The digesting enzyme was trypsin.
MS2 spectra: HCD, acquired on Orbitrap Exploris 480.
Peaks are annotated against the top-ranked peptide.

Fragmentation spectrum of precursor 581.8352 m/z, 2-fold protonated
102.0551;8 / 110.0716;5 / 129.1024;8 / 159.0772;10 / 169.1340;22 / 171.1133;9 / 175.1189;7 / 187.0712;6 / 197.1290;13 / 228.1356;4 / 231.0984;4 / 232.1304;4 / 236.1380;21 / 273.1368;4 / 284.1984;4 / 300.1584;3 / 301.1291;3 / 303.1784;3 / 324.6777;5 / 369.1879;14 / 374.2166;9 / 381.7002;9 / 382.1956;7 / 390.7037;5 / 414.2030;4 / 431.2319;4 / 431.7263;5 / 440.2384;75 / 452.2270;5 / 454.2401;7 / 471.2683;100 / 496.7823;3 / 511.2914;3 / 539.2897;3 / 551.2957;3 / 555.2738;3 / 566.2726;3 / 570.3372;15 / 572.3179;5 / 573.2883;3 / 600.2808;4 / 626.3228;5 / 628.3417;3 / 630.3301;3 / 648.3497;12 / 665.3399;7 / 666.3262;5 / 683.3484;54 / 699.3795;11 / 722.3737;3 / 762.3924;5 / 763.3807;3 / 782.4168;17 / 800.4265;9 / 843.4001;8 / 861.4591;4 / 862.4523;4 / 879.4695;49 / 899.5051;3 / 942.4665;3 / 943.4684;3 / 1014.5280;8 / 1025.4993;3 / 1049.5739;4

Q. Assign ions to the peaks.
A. [(232.1304, "y2 +NV"), (369.1879, "y3 +H"), (539.2897, "y5 +GI"), (626.3228, "y6 +S"), (683.3484, "y7 +G"), (782.4168, "y8 +V"), (879.4695, "y9 +P"), (440.2384, "y9(2+)"), (496.7823, "y10(2+) +L"), (1049.5739, "y11 +G"), (171.1133, "b2 +LG"), (284.1984, "b3 +L"), (665.3399, "y7-H2O"), (666.3262, "y7-NH3"), (861.4591, "y9-H2O"), (862.4523, "y9-NH3"), (431.2319, "y9-H2O(2+)"), (431.7263, "y9-NH3(2+)"), (169.1340, "int(PV-CO)"), (197.1290, "int(PV)"), (511.2914, "int(PVGSGI)"), (110.0716, "imm(H)")]

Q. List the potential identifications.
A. LGLPVGSGIHNV
Probability: 99%
Other candidates: n/a

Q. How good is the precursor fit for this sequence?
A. The calculated m/z comes out at 581.8326, for an error of +4.5 ppm.

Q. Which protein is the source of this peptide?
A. Tetrahydromethanopterin S-methyltransferase subunit H (mtrH, Q6LWY7, Methanococcus maripaludis), residues 219 to 230.

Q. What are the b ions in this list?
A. b2 and b3.